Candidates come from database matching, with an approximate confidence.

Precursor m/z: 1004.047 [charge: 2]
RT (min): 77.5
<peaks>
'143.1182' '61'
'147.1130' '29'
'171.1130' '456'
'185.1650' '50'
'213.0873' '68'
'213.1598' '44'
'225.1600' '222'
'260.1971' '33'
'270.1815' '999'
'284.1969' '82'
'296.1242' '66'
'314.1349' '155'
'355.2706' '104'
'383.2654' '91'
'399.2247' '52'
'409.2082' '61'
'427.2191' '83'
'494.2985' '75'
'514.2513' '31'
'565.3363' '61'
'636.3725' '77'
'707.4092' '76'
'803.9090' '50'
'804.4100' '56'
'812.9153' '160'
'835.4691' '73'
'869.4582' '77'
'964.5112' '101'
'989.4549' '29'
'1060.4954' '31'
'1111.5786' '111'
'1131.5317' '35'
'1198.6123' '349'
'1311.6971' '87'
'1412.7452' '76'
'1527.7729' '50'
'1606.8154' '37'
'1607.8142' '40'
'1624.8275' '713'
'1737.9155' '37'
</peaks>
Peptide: VAVLPDTISFEQAAASFLK
How sure: firm
Theoretical neutral mass: 2006.0724 Da | Matched intensity: 92% | Bond coverage: 16 of 18 | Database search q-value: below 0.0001 | Protein's organism: Photorhabdus laumondii | Measured neutral mass: 2006.079 Da | Order not fixed by the main ion series: V1-A2, S16-F17
Fragment ions:
- a2, 143.1182
- y1, 147.1130
- b2, 171.1130
- VL-28 internal, 185.1650
- PD internal, 213.0873
- VL internal, 213.1598
- y2, 260.1971
- b3, 270.1815
- AVL internal, 284.1969
- PDT-18 internal, 296.1242
- PDT internal, 314.1349
- a4, 355.2706
- b4, 383.2654
- LPDT internal, 427.2191
- y4, 494.2985
- PDTIS internal, 514.2513
- y5, 565.3363
- y6, 636.3725
- y7, 707.4092
- y15-18^2+, 803.9090
- y15-17^2+, 804.4100
- y15^2+, 812.9153
- y8, 835.4691
- y16^2+, 869.4582
- y9, 964.5112
- y10, 1111.5786
- y11, 1198.6123
- y12, 1311.6971
- y13, 1412.7452
- y14, 1527.7729
- y15-18, 1606.8154
- y15-18 M+1, 1607.8142
- y15, 1624.8275
- y16, 1737.9155

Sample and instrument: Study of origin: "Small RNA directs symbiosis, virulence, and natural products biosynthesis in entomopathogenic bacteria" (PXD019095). The sample was prepared from Photorhabdus laumondii. The study examines how the Hfq-dependent small RNA ArcZ controls specialized metabolite production in entomopathogenic bacteria by base-pairing with the mRNA of the repressor HexA. Label-free proteomics of bacterial cell pellets was used alongside transcriptomics to describe the regulon. Protease for the digest: trypsin. Instrument of acquisition: Q Exactive.